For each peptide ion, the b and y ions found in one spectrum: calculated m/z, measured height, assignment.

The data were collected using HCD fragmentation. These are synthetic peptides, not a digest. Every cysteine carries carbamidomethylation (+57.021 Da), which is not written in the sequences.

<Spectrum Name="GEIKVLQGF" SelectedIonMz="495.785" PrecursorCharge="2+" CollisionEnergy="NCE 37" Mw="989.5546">
<m_z>166.086 223.108 187.071 527.319 300.155 640.403 691.414 428.250 351.166 804.498 464.250 413.245 768.461</m_z>
<I>100 47 26 20 9 9 6 5 4 3 2 1 1</I>
<assignment>"y1" "y2" "b2" "b5" "b3" "b6" "y6" "b4" "y3" "y7" "y4" "b8++" "b7"</assignment>
</Spectrum>

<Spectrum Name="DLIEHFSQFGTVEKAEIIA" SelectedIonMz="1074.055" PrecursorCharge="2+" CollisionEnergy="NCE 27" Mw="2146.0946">
<m_z>916.447 972.989 1029.531 851.925 1117.531 755.372 608.304 838.936 970.463 842.404 644.398 773.440 1030.578 1374.669 1503.711 229.118 342.202 816.407 903.457 1016.541 1275.600 1392.737 203.139 959.999 1174.553 1177.646</m_z>
<I>100 100 83 25 18 15 12 12 12 10 8 8 8 8 8 5 5 5 5 5 5 5 2 2 2 2</I>
<assignment>"b16++" "b17++" "b18++" "b15++" "b9" "b6" "b5" "y15++" "b8" "b7" "y6" "y7" "y10" "b12" "b13" "b2" "b3" "b14++" "y16++" "y18++" "b11" "y13" "y2" "y17++" "b10" "y11"</assignment>
</Spectrum>

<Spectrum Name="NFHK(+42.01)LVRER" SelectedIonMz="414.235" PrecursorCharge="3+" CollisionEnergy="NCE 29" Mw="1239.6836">
<m_z>490.293 421.764 563.828 175.119 336.711 672.415 262.119 304.162 460.263 842.521 280.169</m_z>
<I>100 56 18 15 7 3 2 2 2 2 1</I>
<assignment>"y7++" "y6++" "y8++" "y1" "y5++" "y5" "b2" "y2" "y3" "y6" "y4++"</assignment>
</Spectrum>

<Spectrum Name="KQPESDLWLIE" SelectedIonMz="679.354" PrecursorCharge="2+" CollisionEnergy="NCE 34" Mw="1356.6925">
<m_z>261.145 984.479 798.399 1097.563 148.060 492.743 685.315 257.161 549.285 483.256 374.229 570.288 399.703 1210.647 354.214</m_z>
<I>100 99 77 71 51 18 15 10 6 5 4 3 2 2 1</I>
<assignment>"y2" "b8" "b7" "b9" "y1" "b8++" "b6" "b2" "b9++" "b4" "y3" "b5" "b7++" "b10" "b3"</assignment>
</Spectrum>

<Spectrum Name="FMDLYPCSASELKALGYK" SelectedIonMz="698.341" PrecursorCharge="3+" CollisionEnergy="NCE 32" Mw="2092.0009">
<m_z>712.366 394.143 793.898 279.116 663.840 1166.642 1423.725 367.198 1008.572 551.319 907.953 147.113 507.227 1079.609 679.414 792.498 1326.672 310.176 921.540 583.824 973.474 670.291 850.440</m_z>
<I>100 35 26 11 11 11 10 7 7 6 6 5 5 5 4 4 4 3 3 2 2 1 1</I>
<assignment>"y13++" "b3" "y14++" "b2" "y12++" "y11" "y13" "y3" "y9" "y5" "y16++" "y1" "b4" "y10" "y6" "y7" "y12" "y2" "y8" "y11++" "y17++" "b5" "y15++"</assignment>
</Spectrum>